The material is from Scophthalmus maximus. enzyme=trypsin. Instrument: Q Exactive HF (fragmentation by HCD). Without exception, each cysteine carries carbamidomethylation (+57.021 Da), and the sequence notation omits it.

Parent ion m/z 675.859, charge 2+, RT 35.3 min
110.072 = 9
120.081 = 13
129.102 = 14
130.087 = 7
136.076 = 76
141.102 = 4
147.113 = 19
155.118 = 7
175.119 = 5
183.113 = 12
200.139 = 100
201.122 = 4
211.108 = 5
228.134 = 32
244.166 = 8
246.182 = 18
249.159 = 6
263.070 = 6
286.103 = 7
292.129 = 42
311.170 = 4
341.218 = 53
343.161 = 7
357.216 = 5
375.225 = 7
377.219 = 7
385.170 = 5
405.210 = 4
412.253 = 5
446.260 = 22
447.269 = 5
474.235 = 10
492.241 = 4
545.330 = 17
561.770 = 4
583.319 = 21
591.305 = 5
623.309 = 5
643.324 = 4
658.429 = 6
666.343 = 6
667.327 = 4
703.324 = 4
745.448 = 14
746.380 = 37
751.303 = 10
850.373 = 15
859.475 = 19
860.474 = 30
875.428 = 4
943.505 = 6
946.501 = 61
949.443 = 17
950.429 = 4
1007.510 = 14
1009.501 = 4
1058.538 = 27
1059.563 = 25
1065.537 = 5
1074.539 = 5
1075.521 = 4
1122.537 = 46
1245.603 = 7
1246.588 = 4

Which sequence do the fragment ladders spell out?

Precursor (2+) at m/z 675.859: neutral mass 1349.703 Da.

We read the y series from the C-terminus, starting from water plus a proton (19.018):
y1 147.113: +128.095 = K
y2 244.166: +97.053 = P
y3 341.218: +97.052 = P
y4 412.253: +71.035 = A
y6 583.319: +171.066 = a gap, perhaps G + N
y7 746.380: +163.061 = Y
y8 859.475: +113.095 = L/I
y9 946.501: +87.026 = S
Difference between MH+ and the last y ion: 404.21 = a gap of unknown composition

b series, N-terminal end first, starting from the mass of a proton (1.007):
b(n) 292.129: +291.122 = a gap, perhaps Q + Y
b(n) 405.210: +113.081 = L/I
b(n) 492.241: +87.031 = S

So far the sequence reads (291.122 Da)LSLY(171.066 Da)APPK, with masses in place of the unread parts. Leu and Ile weigh the same, so both are written L.

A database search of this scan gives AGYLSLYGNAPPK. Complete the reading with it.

AGY accounts for the 291.122 gap (calc. 291.122).
GN accounts for the 171.066 gap (calc. 171.064).
Whole peptide: calculated 1349.698 Da, measured 1349.703.

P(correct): 99%
Matched peaks:
129.10	y1-H2O
130.09	y1-NH3
136.08	Y immonium
147.11	y1
183.11	internal LS-H2O
201.12	internal LS
244.17	y2
292.13	b3
341.22	y3
377.22	a4
405.21	b4
412.25	y4
474.24	b5-H2O
492.24	b5
583.32	y6
746.38	y7
859.48	y8
946.50	y9
Probable second peptide in the scan: NLDM(+15.99)DSIVAEVK/2 at m/z 675.34, with b2 228.13, y2 246.18, b3 343.16, y3 375.23, y4 446.26, y5 545.33, y7 745.45, y8 860.47, y9 1007.51, y10 1122.54